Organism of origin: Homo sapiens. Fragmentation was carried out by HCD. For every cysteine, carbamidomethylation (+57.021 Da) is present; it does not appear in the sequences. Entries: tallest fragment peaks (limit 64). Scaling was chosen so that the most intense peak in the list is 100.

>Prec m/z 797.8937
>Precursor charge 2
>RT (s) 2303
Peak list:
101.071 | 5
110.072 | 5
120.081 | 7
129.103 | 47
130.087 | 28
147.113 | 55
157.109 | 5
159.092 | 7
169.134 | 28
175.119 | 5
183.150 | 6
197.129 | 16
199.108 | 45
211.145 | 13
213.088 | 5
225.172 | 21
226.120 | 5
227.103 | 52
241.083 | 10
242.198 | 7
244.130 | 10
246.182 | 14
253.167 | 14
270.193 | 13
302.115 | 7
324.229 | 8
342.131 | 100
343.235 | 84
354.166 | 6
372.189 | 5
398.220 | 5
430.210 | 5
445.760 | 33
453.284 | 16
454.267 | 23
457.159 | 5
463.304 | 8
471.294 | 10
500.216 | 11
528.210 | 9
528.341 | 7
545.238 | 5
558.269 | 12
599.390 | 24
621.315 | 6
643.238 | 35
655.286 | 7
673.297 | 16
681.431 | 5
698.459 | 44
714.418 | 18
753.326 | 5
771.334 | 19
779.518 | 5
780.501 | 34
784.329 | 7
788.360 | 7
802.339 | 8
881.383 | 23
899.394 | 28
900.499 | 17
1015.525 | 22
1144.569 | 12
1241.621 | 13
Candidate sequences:
  [Gln->pyro-Glu]-QELPEDWDKQPVK, probability 0.99
Mods: cyclisation to pyroglutamate on the N-terminus
Backbone bonds with an ion: 11 of 12
Protein match: Protein disulfide-isomerase (P4HB, P07237)
Position in protein: 358-370
Species: Homo sapiens
Observed mass: 1593.773 Da
Residues whose order the peaks leave open: Q1-E2
Ions assigned:
| m/z | ion |
|---|---|
| 342.131 | PED internal |
| 343.235 | y3+ |
| 147.113 | y1+ |
| 129.103 | y1-H2O+ |
| 643.238 | PEDWD internal |
| 130.087 | y1-NH3+ |
| 599.390 | y5+ |
| 454.267 | y4-NH3+ |
| 1015.525 | y8+ |
| 771.334 | PEDWDK internal |
| 714.418 | y6+ |
| 900.499 | y7+ |
| 453.284 | y4-H2O+ |
| 246.182 | y2+ |
| 1241.621 | y10+ |
| 1144.569 | y9+ |
| 558.269 | WDKQ internal |
| 241.083 | b2+ |
| 471.294 | y4+ |
| 528.210 | PEDW internal |
| 159.092 | immonium W |
| 354.166 | b3+ |
| 621.315 | y10++ |
| 545.238 | DWDK internal |
| 101.071 | immonium Q |
| 213.088 | a2+ |
| 372.189 | DKQ internal |
| 430.210 | WDK internal |